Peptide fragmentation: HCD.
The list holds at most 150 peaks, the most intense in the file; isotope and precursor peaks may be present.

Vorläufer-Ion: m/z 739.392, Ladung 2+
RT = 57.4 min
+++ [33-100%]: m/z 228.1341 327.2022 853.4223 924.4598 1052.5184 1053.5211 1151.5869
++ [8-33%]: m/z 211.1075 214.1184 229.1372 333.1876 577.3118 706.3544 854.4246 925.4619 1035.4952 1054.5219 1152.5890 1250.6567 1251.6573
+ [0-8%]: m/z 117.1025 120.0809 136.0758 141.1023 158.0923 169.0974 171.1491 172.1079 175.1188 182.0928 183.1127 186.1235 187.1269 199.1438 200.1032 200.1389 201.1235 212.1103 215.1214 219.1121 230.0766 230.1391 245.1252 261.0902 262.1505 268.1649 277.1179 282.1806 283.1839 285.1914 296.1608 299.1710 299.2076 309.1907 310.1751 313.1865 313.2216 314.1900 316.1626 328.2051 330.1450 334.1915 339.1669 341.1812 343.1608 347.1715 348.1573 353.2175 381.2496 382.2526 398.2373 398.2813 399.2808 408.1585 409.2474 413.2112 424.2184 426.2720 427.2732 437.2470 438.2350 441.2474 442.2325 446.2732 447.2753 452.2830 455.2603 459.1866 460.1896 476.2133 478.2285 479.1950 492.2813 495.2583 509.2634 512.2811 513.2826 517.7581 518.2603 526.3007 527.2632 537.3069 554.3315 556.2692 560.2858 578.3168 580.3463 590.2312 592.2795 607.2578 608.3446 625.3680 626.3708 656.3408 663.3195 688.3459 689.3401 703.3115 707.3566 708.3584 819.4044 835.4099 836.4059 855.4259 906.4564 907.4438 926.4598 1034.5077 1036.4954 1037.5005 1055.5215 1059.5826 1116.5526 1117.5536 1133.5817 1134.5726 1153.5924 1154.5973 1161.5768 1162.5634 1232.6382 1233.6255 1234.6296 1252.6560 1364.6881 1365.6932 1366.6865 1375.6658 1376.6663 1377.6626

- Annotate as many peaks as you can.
  175.1188	y1+ +R
262.1505	y2+ +S
333.1876	y3+ +A
446.2732	y4+ +L
577.3118	y5+ +M
706.3544	y6+ +E
853.4223	y7+ +F
924.4598	y8+ +A
1052.5184	y9+ +Q
1151.5869	y10+ +V
1250.6567	y11+ +V
1364.6881	y12+ +N
228.1341	b2+ +IN
327.2022	b3+ +V
426.2720	b4+ +V
554.3315	b5+ +Q
625.3680	b6+ +A
158.0923	y1-NH3+
245.1252	y2-NH3+
316.1626	y3-NH3+
560.2858	y5-NH3+
688.3459	y6-H2O+
835.4099	y7-H2O+
906.4564	y8-H2O+
1034.5077	y9-H2O+
1035.4952	y9-NH3+
517.7581	y9-H2O++
1133.5817	y10-H2O+
1232.6382	y11-H2O+
1233.6255	y11-NH3+
211.1075	b2-NH3+
309.1907	b3-H2O+
310.1751	b3-NH3+
409.2474	b4-NH3+
537.3069	b5-NH3+
608.3446	b6-NH3+
200.1389	a2+
299.2076	a3+
171.1491	VV-CO internal
172.1079	QA-CO internal
186.1235	NV-CO internal
199.1438	VV internal
200.1032	QA internal
214.1184	NV internal
219.1121	AF internal
261.0902	EM internal
277.1179	FE internal
299.1710	VQA internal
313.1865	NVV internal
330.1450	AFE-H2O internal
347.1715	QAF internal
348.1573	AFE internal
398.2373	VVQA internal
408.1585	FEM internal
441.2474	NVVQ internal
476.2133	QAFE internal
479.1950	AFEM internal
120.0809	imm F
187.1269	NV-CO internal isotope
212.1103	b2-NH3+ isotope
215.1214	NV internal isotope
229.1372	b2+ isotope
230.1391	b2+ 2nd isotope
314.1900	NVV internal isotope
328.2051	b3+ isotope
334.1915	y3+ isotope
427.2732	b4+ isotope
447.2753	y4+ isotope
518.2603	y9-H2O++ isotope
578.3168	y5+ isotope
626.3708	b6+ isotope
707.3566	y6+ isotope
708.3584	y6+ 2nd isotope
836.4059	y7-H2O+ isotope
854.4246	y7+ isotope
855.4259	y7+ 2nd isotope
925.4619	y8+ isotope
926.4598	y8+ 2nd isotope
1036.4954	y9-NH3+ isotope
1037.5005	y9-NH3+ 2nd isotope
1053.5211	y9+ isotope
1054.5219	y9+ 2nd isotope
1055.5215	y9+ 3rd isotope
1152.5890	y10+ isotope
1153.5924	y10+ 2nd isotope
1154.5973	y10+ 3rd isotope
1234.6296	y11-NH3+ isotope
1251.6573	y11+ isotope
1252.6560	y11+ 2nd isotope
1365.6932	y12+ isotope
1366.6865	y12+ 2nd isotope

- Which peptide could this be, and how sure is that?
  INVVQAFEMLASR
Conf.: 0.90